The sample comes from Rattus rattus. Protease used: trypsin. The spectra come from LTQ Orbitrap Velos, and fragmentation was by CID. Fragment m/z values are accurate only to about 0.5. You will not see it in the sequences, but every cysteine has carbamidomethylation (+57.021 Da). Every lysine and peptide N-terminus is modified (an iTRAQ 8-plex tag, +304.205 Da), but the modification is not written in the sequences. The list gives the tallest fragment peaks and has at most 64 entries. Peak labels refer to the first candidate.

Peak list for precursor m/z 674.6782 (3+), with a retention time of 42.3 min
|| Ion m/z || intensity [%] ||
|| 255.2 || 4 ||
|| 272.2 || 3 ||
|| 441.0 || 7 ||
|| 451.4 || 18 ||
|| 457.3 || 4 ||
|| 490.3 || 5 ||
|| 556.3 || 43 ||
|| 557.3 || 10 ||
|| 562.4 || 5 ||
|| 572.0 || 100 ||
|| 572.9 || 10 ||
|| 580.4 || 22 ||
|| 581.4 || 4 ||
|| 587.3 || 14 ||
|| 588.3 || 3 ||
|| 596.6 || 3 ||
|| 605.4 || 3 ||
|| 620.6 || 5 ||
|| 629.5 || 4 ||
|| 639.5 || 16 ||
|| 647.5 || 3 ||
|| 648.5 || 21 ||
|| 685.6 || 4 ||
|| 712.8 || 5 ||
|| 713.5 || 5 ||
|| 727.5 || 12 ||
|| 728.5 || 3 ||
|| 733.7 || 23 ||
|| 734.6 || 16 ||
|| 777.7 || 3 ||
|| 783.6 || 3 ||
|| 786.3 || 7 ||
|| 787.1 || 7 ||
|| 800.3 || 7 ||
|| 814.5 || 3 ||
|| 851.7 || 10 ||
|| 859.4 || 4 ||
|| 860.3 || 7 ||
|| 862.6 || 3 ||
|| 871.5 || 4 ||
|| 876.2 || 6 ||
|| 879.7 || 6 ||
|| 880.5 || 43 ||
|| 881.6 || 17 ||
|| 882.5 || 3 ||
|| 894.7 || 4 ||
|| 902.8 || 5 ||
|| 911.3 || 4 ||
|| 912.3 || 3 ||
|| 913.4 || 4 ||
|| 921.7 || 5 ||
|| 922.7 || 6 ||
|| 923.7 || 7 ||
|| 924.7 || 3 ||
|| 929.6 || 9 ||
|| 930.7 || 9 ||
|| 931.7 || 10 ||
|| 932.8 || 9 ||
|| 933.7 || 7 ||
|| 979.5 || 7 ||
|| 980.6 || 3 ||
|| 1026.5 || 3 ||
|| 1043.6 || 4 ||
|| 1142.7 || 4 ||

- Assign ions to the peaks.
  y1 (451.4), y2 (580.4), y3 (727.5), y4 (814.5), y6 (1043.6), y7 (1142.7), y7++ (572.0), b3 (605.4), b5 (880.5), b6 (979.5), b6++ (490.3), b9++ (648.5), y2-H2O (562.4), y6-NH3 (1026.5), b3-H2O (587.3), b9-H2O++ (639.5), y2 iso1 (581.4), b3-H2O iso1 (588.3), y3 iso1 (728.5), b5 iso1 (881.6), b6 iso1 (980.6)

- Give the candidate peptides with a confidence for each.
  GNEQFVDNSFEK, 90%

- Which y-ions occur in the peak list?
  y1, y2, y3, y4, y6 and y7.